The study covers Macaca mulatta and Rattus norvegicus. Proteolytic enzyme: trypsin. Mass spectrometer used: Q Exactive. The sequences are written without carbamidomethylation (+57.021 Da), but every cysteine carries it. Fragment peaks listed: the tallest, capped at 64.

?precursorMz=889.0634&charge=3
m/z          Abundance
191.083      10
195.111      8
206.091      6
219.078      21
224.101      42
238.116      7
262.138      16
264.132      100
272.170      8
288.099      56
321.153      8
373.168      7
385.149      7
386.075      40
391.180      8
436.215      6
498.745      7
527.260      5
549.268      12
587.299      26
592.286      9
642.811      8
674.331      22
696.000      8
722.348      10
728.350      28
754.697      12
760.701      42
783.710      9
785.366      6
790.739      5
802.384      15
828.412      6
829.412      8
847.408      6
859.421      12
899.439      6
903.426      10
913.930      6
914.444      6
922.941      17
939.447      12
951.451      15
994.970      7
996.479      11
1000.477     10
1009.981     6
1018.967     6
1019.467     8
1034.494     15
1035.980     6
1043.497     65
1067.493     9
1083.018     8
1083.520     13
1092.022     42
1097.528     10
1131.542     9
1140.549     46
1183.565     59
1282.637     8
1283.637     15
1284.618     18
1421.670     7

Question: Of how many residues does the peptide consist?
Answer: Length: 25 residues.

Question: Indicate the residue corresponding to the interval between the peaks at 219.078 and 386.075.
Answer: The two peaks differ by 166.997; this matches serine (S) with phosphorylation, residue mass 166.998.

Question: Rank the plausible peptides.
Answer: M(+15.99)AS(+79.97)PPPSGPPSAAHTPFHQSPVEDK, probability 99%

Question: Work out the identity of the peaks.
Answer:
262.138 y2 +DK
391.180 y3 +E
587.299 y5 +PV
674.331 y6 +S
802.384 y7 +Q
939.447 y8 +H
1183.565 y10 +PF
592.286 y10 2+
1284.618 y11 +T
642.811 y11 2+
1421.670 y12 +H
922.941 y17 2+
951.451 y18 2+ +G
994.970 y19 2+ +S
1043.497 y20 2+ +P
1092.022 y21 2+ +P
1140.549 y22 2+ +P
760.701 y22 3+
219.078 b2 +M(+15.99)A
386.075 b3 +S(+79.97)
373.168 y3-H2O
785.366 y7-NH3
913.930 y17-H2O 2+
1034.494 y20-H2O 2+
1083.018 y21-H2O 2+
1131.542 y22-H2O 2+
288.099 b3-H3PO4
385.149 b4-H3PO4
191.083 a2
195.111 int. PP
436.215 int. PPPSG
1083.520 y21-H2O 2+ M+1